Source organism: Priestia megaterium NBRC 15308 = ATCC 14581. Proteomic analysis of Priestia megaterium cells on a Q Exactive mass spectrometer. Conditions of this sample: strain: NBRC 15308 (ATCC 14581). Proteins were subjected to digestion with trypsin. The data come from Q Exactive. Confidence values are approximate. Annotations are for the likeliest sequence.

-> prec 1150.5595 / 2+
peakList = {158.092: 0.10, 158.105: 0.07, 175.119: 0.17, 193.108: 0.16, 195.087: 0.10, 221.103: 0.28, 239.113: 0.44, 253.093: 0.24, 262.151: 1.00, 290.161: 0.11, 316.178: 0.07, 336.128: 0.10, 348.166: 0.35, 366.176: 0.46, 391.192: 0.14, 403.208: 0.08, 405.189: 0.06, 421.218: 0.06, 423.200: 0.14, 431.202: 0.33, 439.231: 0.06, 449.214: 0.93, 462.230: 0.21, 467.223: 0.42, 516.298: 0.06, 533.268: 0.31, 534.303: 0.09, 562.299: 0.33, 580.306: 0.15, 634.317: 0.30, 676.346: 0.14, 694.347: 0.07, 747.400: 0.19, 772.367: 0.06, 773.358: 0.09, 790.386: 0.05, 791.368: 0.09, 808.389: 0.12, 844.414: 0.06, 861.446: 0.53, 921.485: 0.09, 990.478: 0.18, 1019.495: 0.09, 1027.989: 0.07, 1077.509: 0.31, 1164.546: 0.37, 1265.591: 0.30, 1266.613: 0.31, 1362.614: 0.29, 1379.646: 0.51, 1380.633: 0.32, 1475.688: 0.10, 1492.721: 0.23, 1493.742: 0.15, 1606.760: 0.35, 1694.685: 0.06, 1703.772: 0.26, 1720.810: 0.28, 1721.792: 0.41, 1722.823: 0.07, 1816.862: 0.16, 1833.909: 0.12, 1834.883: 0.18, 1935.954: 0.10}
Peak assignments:
- 262.151: y2
- 449.214: b4-H2O
- 861.446: y8
- 1379.646: y13
- 366.176: b3
- 239.113: int HT
- 467.223: b4
- 1164.546: y11
- 1606.760: y15
- 348.166: b3-H2O
- 562.299: b5-H2O
- 533.268: y5
- 1077.509: y10
- 634.317: y6
- 1265.591: y12
- 1362.614: y13-NH3
- 1720.810: y16
- 221.103: int HT-H2O
- 1703.772: y16-NH3
- 253.093: int DH
- 1492.721: y14
- 462.230: y4
- 747.400: y7
- 990.478: y9
- 175.119: y1
- 1816.862: y17-NH3
- 580.306: b5
- 676.346: b6-H2O
- 391.192: y3
- 1833.909: y17
- 808.389: b7
- 158.092: y1-NH3
- 1475.688: y14-NH3
- 921.485: b8
- 791.368: b7-NH3
- 1027.989: y19-NH3++
- 694.347: b6
- 844.414: y8-NH3
- 439.231: a4
- 790.386: b7-H2O
Proposed peptides:
1. LDHTINNLNTSSENLTAAESR (70%)
2. LDHTINNLNTSSENITAAESR (30%)
Mass alone cannot separate the I and L versions.